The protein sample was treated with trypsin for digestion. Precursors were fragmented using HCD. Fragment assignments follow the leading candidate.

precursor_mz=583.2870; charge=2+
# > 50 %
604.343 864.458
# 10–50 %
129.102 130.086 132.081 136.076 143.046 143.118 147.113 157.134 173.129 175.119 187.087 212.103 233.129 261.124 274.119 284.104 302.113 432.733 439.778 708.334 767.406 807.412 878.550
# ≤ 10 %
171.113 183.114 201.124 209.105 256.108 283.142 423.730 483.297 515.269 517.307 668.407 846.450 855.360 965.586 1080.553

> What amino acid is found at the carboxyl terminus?
Residue: arginine (R).

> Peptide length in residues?
The peptide is 9 residues long.

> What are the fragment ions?
mz,ion
175.119,y1
517.307,y4
604.343,y5
767.406,y6
864.458,y7
432.733,y7 2+
302.113,b2
846.450,y7-H2O
423.730,y7-H2O 2+
284.104,b2-H2O
274.119,a2
233.129,int(PY-CO)
261.124,int(PY)
136.076,imm Y

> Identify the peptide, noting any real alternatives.
DWPYSTQLR - 99%